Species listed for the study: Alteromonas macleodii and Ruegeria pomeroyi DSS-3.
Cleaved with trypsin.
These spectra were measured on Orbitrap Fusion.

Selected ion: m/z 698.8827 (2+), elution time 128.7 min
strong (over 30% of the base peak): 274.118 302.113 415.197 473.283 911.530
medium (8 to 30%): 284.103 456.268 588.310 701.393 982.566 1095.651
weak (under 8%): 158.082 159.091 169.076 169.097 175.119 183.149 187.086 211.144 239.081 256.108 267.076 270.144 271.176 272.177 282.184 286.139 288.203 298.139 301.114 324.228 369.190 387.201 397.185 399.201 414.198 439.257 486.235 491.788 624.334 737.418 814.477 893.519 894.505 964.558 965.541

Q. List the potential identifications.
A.
1) DWLAPLLDGQIR [99%]

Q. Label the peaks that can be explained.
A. 175.119 (y1), 288.203 (y2), 473.283 (y4), 588.310 (y5), 701.393 (y6), 814.477 (y7), 911.530 (y8), 456.268 (y8(2+)), 982.566 (y9), 491.788 (y9(2+)), 1095.651 (y10), 302.113 (b2), 415.197 (b3), 486.235 (b4), 271.176 (y2-17), 893.519 (y8-18), 894.505 (y8-17), 964.558 (y9-18), 965.541 (y9-17), 284.103 (b2-18), 397.185 (b3-18), 274.118 (a2), 387.201 (a3), 169.097 (internal-AP), 183.149 (internal-PL-28), 211.144 (internal-PL), 286.139 (internal-LDG), 301.114 (internal-DGQ), 324.228 (internal-PLL), 414.198 (internal-LDGQ), 439.257 (internal-PLLD), 624.334 (internal-PLLDGQ), 159.091 (W immonium)

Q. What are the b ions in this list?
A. b2, b3 and b4.

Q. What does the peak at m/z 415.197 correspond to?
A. m/z 415.197 is b3: the first 3 residues (DWL), charge 1+.

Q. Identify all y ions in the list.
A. y1, y2, y4, y5, y6, y7, y8, y9 and y10.